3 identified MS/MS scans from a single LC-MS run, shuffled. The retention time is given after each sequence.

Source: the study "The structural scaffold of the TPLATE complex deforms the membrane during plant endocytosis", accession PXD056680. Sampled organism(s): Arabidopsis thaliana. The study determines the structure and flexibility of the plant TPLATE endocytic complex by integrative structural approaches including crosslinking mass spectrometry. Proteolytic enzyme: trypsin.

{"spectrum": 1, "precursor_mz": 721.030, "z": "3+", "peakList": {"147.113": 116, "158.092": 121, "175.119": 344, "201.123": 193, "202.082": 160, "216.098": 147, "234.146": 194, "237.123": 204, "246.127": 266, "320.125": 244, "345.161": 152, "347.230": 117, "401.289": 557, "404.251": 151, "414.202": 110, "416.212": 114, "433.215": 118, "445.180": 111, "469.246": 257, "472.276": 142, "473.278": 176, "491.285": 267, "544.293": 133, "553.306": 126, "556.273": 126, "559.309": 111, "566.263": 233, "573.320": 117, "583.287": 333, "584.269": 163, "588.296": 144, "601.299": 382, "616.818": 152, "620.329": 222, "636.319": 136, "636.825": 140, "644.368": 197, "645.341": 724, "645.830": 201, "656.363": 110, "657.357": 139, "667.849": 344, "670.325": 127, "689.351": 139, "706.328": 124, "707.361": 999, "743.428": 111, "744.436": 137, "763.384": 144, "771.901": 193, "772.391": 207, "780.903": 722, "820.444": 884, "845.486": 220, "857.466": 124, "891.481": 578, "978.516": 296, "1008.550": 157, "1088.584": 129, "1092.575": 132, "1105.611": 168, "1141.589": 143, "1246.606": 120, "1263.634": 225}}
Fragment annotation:
mz,ion
147.11,y1 +K
234.15,y2 +S
347.23,y3 +L
404.25,y4 +G
491.29,y5 +S
620.33,y6 +E
707.36,y7 +S
820.44,y8 +L
891.48,y9 +A
978.52,y10 +S
1092.58,y11 +N
1263.63,y13 +GN
780.90,y16++ +PSL
201.12,b2 +LS
416.21,b4 +NT
601.30,b6 +AN
473.28,y5-H2O
689.35,y7-H2O
1246.61,y13-NH3
771.90,y16-H2O++
772.39,y16-NH3++
469.25,b5-H2O
583.29,b6-H2O
584.27,b6-NH3
202.08,internal-SN
216.10,internal-NT
Putative IDs:
1) LSNTANPSLGNNSALSESGLSK | high
Recorded at 68.5 min

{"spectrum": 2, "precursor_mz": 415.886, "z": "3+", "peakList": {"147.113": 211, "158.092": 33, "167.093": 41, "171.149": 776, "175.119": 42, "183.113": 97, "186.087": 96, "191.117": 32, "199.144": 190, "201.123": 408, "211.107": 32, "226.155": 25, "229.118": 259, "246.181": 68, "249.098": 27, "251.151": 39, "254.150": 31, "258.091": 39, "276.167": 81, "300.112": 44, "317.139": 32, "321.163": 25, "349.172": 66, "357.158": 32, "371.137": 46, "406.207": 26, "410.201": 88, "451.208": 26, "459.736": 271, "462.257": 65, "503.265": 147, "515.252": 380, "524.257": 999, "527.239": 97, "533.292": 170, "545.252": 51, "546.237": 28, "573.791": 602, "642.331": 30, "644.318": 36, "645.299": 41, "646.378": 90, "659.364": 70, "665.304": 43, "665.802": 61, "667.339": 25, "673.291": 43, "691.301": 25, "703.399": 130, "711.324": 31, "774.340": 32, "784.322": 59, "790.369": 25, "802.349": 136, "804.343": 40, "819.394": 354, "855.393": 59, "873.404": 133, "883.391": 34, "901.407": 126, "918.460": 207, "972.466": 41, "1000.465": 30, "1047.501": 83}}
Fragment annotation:
mz,ion
147.11,y1 +K
246.18,y2 +V
406.21,y3 +C[Carbamidomethyl]
503.27,y4 +P
659.36,y5 +R
819.39,y6 +C[Carbamidomethyl]
410.20,y6++
918.46,y7 +V
459.74,y7++
1047.50,y8 +E
524.26,y8++
573.79,y9++ +V
199.14,b2 +VV
1000.47,b8
642.33,y5-NH3
515.25,y8-H2O++
171.15,a2
201.12,internal-VE-CO
211.11,internal-VE-H2O
229.12,internal-VE
258.09,internal-PC[Carbamidomethyl]
317.14,internal-C[Carbamidomethyl]R
357.16,internal-PC[Carbamidomethyl]V
545.25,internal-EVC[Carbamidomethyl]R
Putative IDs:
1) VVEVC[Carbamidomethyl]RPC[Carbamidomethyl]VK | high
Recorded at 41.5 min

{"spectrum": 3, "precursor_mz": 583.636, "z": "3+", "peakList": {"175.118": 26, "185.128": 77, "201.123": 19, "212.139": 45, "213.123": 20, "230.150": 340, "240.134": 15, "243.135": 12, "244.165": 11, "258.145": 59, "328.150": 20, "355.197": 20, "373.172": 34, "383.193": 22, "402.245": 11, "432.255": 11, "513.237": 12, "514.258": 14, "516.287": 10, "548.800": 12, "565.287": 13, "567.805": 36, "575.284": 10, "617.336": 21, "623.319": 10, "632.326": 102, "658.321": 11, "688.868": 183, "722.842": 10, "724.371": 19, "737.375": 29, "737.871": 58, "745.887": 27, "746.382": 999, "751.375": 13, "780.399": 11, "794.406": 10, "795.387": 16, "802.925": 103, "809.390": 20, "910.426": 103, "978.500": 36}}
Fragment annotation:
mz,ion
175.12,y1 +R
402.25,y3 +LN
516.29,y4 +N
617.34,y5 +T
780.40,y6 +Y
978.50,y8 +PT
567.81,y9++ +R
632.33,y10++ +E
688.87,y11++ +I
746.38,y12++ +D
802.93,y13++ +L
258.15,b2 +[Carbamidomethyl]-SL
373.17,b3 +D
623.32,y10-H2O++
737.38,y12-H2O++
737.87,y12-NH3++
794.41,y13-NH3++
240.13,b2-H2O
230.15,a2
243.14,internal-IE
514.26,internal-DIER
Putative IDs:
1) [Carbamidomethyl]-SLDIERPTYTNLNR | fairly high
Recorded at 66.8 min